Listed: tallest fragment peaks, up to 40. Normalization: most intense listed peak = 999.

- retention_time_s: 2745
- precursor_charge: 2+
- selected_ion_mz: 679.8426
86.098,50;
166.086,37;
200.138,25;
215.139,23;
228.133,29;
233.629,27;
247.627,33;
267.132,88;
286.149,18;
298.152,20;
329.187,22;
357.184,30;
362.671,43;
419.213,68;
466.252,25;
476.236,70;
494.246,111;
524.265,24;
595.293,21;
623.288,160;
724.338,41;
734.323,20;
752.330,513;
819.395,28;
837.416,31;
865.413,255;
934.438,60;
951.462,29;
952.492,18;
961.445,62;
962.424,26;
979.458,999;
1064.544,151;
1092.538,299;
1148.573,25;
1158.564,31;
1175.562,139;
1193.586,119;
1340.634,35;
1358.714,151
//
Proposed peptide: REAHEEINITF
Confidence: 99%
Molecular formula: C59H91N17O20 | Precursor mass error: +5.9 ppm | Matched intensity: 82% | Bond coverage: 9 of 10 | Species: Homo sapiens | Measured neutral mass: 1357.671 Da | Order not fixed by the main ion series: R1-E2
Peaks accounted for: 86.098: L/I immonium, 166.086: y1, 200.138: internal IN-CO, 215.139: internal IT, 228.133: internal IN, 267.132: y2, 286.149: b2, 357.184: b3, 466.252: a4, 476.236: b4-H2O, 494.246: b4, 595.293: a5, 623.288: b5, 724.338: a6, 734.323: b6-H2O, 752.330: b6, 837.416: a7, 865.413: b7, 951.462: a8, 961.445: b8-H2O, 962.424: b8-NH3, 979.458: b8, 1064.544: a9, 1092.538: b9, 1193.586: b10

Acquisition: The sample was sourced from Homo sapiens. Experimental condition: strain: LCL 721.220; material: B-lymphoblast cell line; genotype: HLA-B*44:05 W147A mutant with tapasin; extract: MHC class I immunoaffinity purified peptides, acid eluted; fraction: 1. The experiment did not involve protease digestion of the sample. The instrument in this experiment was TripleTOF 5600.